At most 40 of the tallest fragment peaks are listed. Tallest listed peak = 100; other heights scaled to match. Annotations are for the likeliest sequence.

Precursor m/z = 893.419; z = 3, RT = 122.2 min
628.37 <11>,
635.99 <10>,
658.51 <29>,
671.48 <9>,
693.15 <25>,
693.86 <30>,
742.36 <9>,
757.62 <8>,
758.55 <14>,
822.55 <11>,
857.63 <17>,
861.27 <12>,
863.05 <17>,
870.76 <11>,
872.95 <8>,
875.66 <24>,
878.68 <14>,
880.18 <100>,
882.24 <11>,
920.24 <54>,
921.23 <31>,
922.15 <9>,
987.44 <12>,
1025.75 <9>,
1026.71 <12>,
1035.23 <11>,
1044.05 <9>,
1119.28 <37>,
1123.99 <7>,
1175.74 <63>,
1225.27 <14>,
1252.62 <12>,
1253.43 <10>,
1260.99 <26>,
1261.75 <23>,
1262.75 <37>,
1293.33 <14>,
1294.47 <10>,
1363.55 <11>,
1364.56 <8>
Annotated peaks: [(880.18, "b13++"), (1175.74, "y20++"), (920.24, "y8+"), (1119.28, "y19++ or b8+"), (921.23, "y8+ isotope"), (658.51, "y11++"), (987.44, "b15++"), (1252.62, "b20++"), (822.55, "b12++"), (1363.55, "b10+"), (870.76, "b13-H2O++"), (628.37, "b4+"), (1035.23, "y9+"), (1025.75, "y17++"), (1044.05, "b16++"), (742.36, "b5+"), (1364.56, "b10+ isotope"), (757.62, "b11++"), (1123.99, "b17++")]
Putative peptide: (tmt)-VLGENYTLEDEEDSQIC(cam)TVGR with a sodium ion in place of a proton (+21.982 Da); the site is not settled
Match probability: 0.40
Could also be: anything else, probability 0.60

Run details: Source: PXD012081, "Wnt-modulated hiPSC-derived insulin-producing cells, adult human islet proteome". The sample material stems from Homo sapiens. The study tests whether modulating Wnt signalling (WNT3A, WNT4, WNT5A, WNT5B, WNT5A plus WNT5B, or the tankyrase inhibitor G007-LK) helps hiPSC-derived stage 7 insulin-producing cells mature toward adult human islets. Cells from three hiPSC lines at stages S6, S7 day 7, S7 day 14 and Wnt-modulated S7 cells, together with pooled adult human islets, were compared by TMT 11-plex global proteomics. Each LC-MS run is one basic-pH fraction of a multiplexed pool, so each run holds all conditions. Sample conditions: run type: fraction series; material: hiPSC-derived pancreatic endocrine cells and adult pancreatic islets (mixed in TMT pool); extract: basic pH reversed-phase peptide fraction. Protease for the digest: trypsin. Fragmentation by CID; spectra measured on Orbitrap Fusion. The fragment scans are low resolution (about ±0.5 m/z).